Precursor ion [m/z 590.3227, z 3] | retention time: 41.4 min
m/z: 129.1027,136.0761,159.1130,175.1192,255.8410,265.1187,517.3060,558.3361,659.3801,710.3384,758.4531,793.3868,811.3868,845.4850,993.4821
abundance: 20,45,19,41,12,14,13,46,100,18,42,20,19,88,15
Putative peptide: MRHGLDTISVTGNVLR
Conf.: fairly high
Elemental formula: C74H129N25O23S; Theoretical neutral mass: 1767.9414 Da; Mass error: +2.8 ppm; Matched intensity: 69%; Measured neutral mass: 1767.946 Da; Order not fixed by the main ion series: M1-D6, G12-L15
Identified fragments: 175.1192 (y1); 558.3361 (y5); 659.3801 (y6); 710.3384 (b6); 758.4531 (y7); 811.3868 (b7); 845.4850 (y8)

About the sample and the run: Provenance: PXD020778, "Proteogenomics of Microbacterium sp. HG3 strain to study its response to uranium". Sample from Microbacterium sp. Experimental condition: strain: HG3. Enzyme: trypsin. Measured on Q Exactive HF.